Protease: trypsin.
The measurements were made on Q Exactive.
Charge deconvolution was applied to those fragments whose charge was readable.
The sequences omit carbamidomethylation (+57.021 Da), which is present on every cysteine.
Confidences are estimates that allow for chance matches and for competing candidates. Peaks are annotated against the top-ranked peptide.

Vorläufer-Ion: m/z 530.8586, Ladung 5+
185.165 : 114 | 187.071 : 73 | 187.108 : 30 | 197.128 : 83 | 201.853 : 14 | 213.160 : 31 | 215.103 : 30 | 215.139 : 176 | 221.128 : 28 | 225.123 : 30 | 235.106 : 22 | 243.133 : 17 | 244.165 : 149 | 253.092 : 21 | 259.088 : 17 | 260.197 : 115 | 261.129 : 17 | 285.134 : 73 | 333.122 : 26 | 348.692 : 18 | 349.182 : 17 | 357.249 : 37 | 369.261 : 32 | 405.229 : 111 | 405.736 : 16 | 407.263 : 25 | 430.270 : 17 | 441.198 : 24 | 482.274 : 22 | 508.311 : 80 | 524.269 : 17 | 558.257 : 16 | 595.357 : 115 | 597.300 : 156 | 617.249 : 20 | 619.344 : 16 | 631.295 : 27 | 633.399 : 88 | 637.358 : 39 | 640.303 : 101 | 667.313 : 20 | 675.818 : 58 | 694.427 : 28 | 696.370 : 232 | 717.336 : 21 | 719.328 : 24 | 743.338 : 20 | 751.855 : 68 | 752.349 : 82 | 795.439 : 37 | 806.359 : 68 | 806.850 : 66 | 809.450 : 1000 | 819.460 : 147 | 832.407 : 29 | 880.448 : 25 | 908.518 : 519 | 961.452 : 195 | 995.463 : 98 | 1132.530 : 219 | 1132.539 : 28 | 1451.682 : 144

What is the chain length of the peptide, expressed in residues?
22 residues.

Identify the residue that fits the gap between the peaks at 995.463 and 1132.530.
That is a gap of 137.067, so it matches histidine (H) (residue mass 137.059).

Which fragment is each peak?
260.197 (y(2)), 407.263 (y(3)), 508.311 (y(4)), 637.358 (y(5)), 880.448 (y(7)), 995.463 (y(8)), 1132.530 (y(9)), 640.303 (y(10)++), 675.818 (y(11)++), 1451.682 (y(12)), 806.359 (y(13)++), 213.160 (b(2)), 369.261 (b(3)), 595.357 (b(5)), 694.427 (b(6)), 809.450 (b(7)), 405.229 (b(7)++), 908.518 (b(8)), 619.344 (y(5)-H2O), 558.257 (y(9)-NH3++), 631.295 (y(10)-H2O++), 667.313 (y(11)-NH3++), 717.336 (y(12)-H2O++), 185.165 (a(2)), 187.108 (VD-CO internal), 215.103 (VD internal), 253.092 (HD internal), 285.134 (FH internal), 333.122 (CTA internal), 441.198 (PEVD internal), 482.274 (VRPE internal)

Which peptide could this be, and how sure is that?
LVRPEVDVMCTAFHDNEETFLK
Chance of being right: 99%